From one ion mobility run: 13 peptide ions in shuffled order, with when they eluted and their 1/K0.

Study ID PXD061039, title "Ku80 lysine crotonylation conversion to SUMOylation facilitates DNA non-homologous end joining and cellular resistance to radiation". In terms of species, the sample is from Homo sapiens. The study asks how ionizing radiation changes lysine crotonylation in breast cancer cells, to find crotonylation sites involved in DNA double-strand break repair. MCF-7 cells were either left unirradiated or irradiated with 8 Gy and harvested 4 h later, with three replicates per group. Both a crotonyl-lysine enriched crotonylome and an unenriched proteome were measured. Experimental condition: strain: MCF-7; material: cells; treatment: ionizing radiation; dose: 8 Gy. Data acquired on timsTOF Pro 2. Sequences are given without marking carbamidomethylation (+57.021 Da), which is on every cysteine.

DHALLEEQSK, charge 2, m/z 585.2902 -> 1/K0 0.908, RT 16.0 min
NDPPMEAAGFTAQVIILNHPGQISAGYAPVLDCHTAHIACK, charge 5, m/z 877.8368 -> 1/K0 1.114, RT 51.3 min
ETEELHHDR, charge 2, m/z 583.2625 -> 1/K0 0.898, RT 9.4 min
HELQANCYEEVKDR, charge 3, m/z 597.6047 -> 1/K0 0.883, RT 15.6 min
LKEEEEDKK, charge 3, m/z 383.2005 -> 1/K0 0.707, RT 3.3 min
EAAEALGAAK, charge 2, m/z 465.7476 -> 1/K0 0.793, RT 15.0 min
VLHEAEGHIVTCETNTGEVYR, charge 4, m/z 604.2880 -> 1/K0 0.897, RT 22.6 min
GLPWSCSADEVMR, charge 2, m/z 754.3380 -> 1/K0 1.013, RT 41.3 min
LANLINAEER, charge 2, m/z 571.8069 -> 1/K0 0.899, RT 29.6 min
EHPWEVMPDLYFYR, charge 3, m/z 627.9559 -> 1/K0 0.916, RT 52.9 min
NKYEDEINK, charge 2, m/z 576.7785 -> 1/K0 0.881, RT 12.5 min
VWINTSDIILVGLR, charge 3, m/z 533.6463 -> 1/K0 0.847, RT 58.1 min
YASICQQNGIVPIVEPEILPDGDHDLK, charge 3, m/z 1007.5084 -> 1/K0 1.050, RT 51.4 min